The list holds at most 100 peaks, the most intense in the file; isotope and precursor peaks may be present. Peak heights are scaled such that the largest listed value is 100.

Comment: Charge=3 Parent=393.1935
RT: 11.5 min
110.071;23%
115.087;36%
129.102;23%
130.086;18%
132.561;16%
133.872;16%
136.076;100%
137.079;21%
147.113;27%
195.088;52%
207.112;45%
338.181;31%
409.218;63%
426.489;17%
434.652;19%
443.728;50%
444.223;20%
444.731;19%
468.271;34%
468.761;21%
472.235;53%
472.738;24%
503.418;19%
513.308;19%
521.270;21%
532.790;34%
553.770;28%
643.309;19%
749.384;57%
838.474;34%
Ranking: {"AYGHDLSC(pam)IK": "70%"}
Fragment matches: 147.113 [y1 +K], 521.270 [y4 +SC(pam)I], 749.384 [y6 +DL], 443.728 [y7^2 +H], 472.235 [y8^2 +G], 553.770 [y9^2 +Y], 129.102 [y1-H2O], 130.086 [y1-NH3], 207.112 [a2], 195.088 [internal GH], 110.071 [imm H], 136.076 [imm Y], 137.079 [imm Y M+1], 472.738 [y8^2 M+1]

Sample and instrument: This one is from Eubacterium maltosivorans. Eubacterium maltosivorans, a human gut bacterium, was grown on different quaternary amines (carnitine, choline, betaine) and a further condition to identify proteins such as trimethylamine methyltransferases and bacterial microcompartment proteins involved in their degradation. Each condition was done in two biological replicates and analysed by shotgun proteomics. Sample conditions: material: cells; medium: basal medium with 2.5 g/L peptone and 2.5 g/L yeast extract; treatment: carnitine; dose: 20 mM; time: late exponential phase. Enzyme: trypsin. The spectra come from Orbitrap Exploris 480, and fragmentation was by HCD.